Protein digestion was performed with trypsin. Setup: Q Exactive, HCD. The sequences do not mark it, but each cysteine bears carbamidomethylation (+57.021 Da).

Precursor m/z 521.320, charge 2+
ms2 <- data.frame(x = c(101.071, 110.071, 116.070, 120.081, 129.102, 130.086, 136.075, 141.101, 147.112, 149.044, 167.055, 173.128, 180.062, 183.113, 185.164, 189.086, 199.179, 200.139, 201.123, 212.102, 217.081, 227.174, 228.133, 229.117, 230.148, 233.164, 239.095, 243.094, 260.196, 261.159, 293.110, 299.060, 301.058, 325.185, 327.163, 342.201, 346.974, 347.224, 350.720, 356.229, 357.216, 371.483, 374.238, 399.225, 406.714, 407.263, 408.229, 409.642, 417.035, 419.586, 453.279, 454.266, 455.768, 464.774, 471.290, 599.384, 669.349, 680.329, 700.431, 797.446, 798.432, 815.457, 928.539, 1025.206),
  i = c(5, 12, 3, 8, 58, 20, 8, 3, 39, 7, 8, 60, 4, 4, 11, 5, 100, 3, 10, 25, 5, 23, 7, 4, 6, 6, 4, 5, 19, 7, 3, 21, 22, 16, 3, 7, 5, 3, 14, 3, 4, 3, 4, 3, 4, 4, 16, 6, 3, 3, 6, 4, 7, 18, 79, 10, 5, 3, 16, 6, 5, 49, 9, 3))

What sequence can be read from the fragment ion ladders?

The precursor m/z of 521.320 at charge 2+ translates to a neutral mass of 1040.625 Da.

The y ladder begins at 19.018 (water plus a proton) and is read from the C-terminus:
y1 147.112: +128.094 = K
y2 260.196: +113.084 = L/I
y3 374.238: +114.042 = N
y4 471.290: +97.052 = P
y5 599.384: +128.094 = K
y6 700.431: +101.047 = T
y7 815.457: +115.026 = D
y8 928.539: +113.082 = L/I
Delta mass, final y ion to intact peptide (MH+): 113.09 = L/I

b ladder (N-terminus first), start = proton (1.007):
b2 227.174: +226.167 = perhaps L/I + L/I
b3 342.201: +115.027 = D

LLDTKPNIK, calculated mass 1040.623 Da, is the peptide that was matched. The mass differences alone cannot distinguish L from I.

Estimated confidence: very strong
Peak labels:
ion	m/z
y1-H2O	129.102
y1-NH3	130.086
y1	147.112
internal-DT-CO	189.086
a2	199.179
internal-NI-CO	200.139
internal-LD-CO	201.123
internal-PN	212.102
internal-DT	217.081
b2	227.174
internal-NI	228.133
internal-LD	229.117
internal-TK	230.148
y2	260.196
internal-PNI	325.185
b3	342.201
y6²⁺	350.720
y3-H2O	356.229
y3-NH3	357.216
y3	374.238
y7-H2O²⁺	399.225
y7²⁺	408.229
y4-H2O	453.279
y4-NH3	454.266
y8-H2O²⁺	455.768
y8²⁺	464.774
y4	471.290
y5	599.384
y6	700.431
y7-H2O	797.446
y7-NH3	798.432
y7	815.457
y8	928.539